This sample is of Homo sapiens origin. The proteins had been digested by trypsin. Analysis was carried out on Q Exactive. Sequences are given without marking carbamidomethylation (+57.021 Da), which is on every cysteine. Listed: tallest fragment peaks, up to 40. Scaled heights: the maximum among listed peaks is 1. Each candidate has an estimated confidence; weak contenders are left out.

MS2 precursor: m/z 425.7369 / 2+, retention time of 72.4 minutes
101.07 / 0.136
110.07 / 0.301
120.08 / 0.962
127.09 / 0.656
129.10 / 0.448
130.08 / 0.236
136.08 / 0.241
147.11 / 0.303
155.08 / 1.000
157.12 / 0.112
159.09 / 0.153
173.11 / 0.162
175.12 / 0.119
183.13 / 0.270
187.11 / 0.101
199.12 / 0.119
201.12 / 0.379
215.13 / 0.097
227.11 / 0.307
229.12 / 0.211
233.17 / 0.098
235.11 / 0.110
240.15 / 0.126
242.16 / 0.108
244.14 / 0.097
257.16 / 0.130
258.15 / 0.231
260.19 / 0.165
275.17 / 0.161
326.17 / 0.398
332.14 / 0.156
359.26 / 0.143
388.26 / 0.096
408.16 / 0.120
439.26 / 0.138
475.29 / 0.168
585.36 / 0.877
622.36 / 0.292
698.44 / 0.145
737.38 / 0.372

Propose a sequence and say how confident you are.
  LDFSLQK: 0.99

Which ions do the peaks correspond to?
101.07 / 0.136 [n/a]
110.07 / 0.301 [n/a]
120.08 / 0.962 [imm(F)]
127.09 / 0.656 [n/a]
129.10 / 0.448 [n/a]
130.08 / 0.236 [n/a]
136.08 / 0.241 [n/a]
147.11 / 0.303 [y_1]
155.08 / 1.000 [n/a]
157.12 / 0.112 [n/a]
159.09 / 0.153 [n/a]
173.11 / 0.162 [n/a]
175.12 / 0.119 [n/a]
183.13 / 0.270 [n/a]
187.11 / 0.101 [n/a]
199.12 / 0.119 [n/a]
201.12 / 0.379 [a_2]
215.13 / 0.097 [n/a]
227.11 / 0.307 [n/a]
229.12 / 0.211 [n/a]
233.17 / 0.098 [n/a]
235.11 / 0.110 [n/a]
240.15 / 0.126 [n/a]
242.16 / 0.108 [n/a]
244.14 / 0.097 [n/a]
257.16 / 0.130 [y_2-H2O]
258.15 / 0.231 [y_2-NH3]
260.19 / 0.165 [n/a]
275.17 / 0.161 [y_2]
326.17 / 0.398 [n/a]
332.14 / 0.156 [n/a]
359.26 / 0.143 [n/a]
388.26 / 0.096 [y_3]
408.16 / 0.120 [n/a]
439.26 / 0.138 [n/a]
475.29 / 0.168 [y_4]
585.36 / 0.877 [n/a]
622.36 / 0.292 [y_5]
698.44 / 0.145 [n/a]
737.38 / 0.372 [y_6]

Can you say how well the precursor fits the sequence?
Calculated m/z 425.7371 implies an error of -0.4 ppm.

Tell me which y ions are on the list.
y1, y2, y3, y4, y5 and y6.

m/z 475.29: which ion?
m/z 475.29 is y_4: the last 4 residues (SLQK), charge 1+.